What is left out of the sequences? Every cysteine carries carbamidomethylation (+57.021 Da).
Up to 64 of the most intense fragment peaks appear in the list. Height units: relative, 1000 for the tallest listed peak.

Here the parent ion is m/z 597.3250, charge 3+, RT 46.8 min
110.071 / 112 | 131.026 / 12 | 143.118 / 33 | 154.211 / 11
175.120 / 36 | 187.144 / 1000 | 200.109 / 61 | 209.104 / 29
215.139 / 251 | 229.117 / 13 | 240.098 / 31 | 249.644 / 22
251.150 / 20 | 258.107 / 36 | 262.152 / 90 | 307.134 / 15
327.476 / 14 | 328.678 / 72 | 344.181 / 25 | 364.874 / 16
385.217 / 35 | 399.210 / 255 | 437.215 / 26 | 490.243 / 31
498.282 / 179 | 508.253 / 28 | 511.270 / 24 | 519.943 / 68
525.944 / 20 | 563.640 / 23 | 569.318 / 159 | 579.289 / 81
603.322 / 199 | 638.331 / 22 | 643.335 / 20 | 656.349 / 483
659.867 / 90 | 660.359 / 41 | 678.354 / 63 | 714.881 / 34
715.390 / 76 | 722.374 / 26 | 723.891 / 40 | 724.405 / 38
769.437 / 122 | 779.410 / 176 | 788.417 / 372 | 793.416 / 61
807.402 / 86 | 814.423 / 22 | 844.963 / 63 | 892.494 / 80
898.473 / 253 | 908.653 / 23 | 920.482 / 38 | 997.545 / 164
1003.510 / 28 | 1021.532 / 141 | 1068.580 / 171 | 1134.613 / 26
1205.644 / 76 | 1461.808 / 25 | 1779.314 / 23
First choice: TLEQLHAVEISAVHSR (confidence 99%)
Molecular formula: C77H128N24O25 | Theoretical neutral mass: 1788.9482 Da | Explained intensity: 89% | Protein match: Tudor-interacting repair regulator protein (NUDT16L1, Q9BRJ7) | Taxon: Homo sapiens | Observed mass: 1788.953 Da
Peak identities: 175.120 = y1, 262.152 = y2, 399.210 = y3, 200.109 = y3++, 498.282 = y4, 249.644 = y4++, 569.318 = y5, 656.349 = y6, 328.678 = y6++, 769.437 = y7, 385.217 = y7++, 898.473 = y8, 997.545 = y9, 1068.580 = y10, 1205.644 = y11, 603.322 = y11++, 659.867 = y12++, 723.891 = y13++, 788.417 = y14++, 525.944 = y14+++, 844.963 = y15++, 563.640 = y15+++, 215.139 = b2, 344.181 = b3, 722.374 = b6, 793.416 = b7, 892.494 = b8, 1021.532 = b9, 511.270 = b9++, 1134.613 = b10, 638.331 = y6-H2O, 714.881 = y13-H2O++, 715.390 = y13-NH3++, 779.410 = y14-H2O++, 1003.510 = b9-H2O, 187.144 = a2, 209.104 = int. HA, 229.117 = int. VE, 240.098 = int. EQ-H2O, 251.150 = int. LH, 258.107 = int. EQ, 437.215 = int. HAVE, 508.253 = int. EQLH, 110.071 = imm. H

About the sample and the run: The biological source of the sample is Homo sapiens. Method used for fragmentation: HCD.